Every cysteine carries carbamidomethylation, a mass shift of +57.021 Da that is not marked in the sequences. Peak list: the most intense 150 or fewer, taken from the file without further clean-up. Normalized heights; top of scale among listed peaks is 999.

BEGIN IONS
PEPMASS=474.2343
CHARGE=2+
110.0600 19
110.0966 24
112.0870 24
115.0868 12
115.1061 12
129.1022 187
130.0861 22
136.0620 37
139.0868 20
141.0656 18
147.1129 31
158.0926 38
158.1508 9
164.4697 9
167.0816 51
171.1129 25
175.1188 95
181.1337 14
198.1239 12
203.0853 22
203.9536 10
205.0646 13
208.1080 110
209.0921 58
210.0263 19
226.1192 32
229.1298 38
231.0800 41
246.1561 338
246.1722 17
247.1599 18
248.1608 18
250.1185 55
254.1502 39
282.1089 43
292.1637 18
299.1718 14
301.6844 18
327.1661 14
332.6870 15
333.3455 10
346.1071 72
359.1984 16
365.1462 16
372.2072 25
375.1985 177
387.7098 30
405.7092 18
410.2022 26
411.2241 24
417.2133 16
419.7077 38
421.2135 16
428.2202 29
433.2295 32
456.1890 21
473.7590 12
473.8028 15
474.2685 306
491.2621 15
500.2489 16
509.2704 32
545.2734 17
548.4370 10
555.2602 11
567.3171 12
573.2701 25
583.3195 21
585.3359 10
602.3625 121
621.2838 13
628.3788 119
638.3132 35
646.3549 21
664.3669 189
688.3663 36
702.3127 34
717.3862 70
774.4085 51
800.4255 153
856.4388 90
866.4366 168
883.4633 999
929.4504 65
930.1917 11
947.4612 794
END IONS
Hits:
- [Delta:H(2)C(2)]-M[Oxidation]GDKVEAR: very likely
Modified residues: an acetaldehyde adduct on the N-terminus and oxidation on M1
Calculated mass: 946.4542 Da
Mass error: -0.2 ppm
Intensity explained: 40%
Cleavages seen: 6 of 7
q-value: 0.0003
Protein match: Pyruvate carboxylase, mitochondrial (PC, P11498)
Protein positions: 149-156
Taxon: Homo sapiens
Precursor neutral mass: 946.454 Da
Fragment matches: {"947.4612": "p", "246.1561": "y2", "375.1985": "y3", "602.3625": "y5", "175.1188": "y1", "346.1071": "b3", "717.3862": "y6", "774.4085": "y7", "167.0816": "b2-CH4SO", "282.1089": "b3-CH4SO", "231.0800": "b2", "229.1298": "y2-NH3", "158.0926": "y1-NH3", "638.3132": "b6-CH4SO", "702.3127": "b6", "509.2704": "b5-CH4SO", "387.7098": "y7^2", "410.2022": "b4-CH4SO", "573.2701": "b5", "112.0870": "imm. R-NH3", "203.0853": "a2", "456.1890": "b4-H2O", "301.6844": "y5^2", "247.1599": "y2 iso1", "545.2734": "a5", "359.1984": "y6^2", "555.2602": "b5-H2O", "585.3359": "y5-NH3"}

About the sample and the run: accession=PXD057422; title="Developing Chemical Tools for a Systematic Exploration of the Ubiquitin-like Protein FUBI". Species: Homo sapiens. Sample details: strain: HEK293T; material: cell lysate pulldown; extract: neutravidin affinity pulldown. Protease for the digest: trypsin. The spectra were recorded on Orbitrap Exploris 480. Note that fragments of known charge are reported as if singly charged.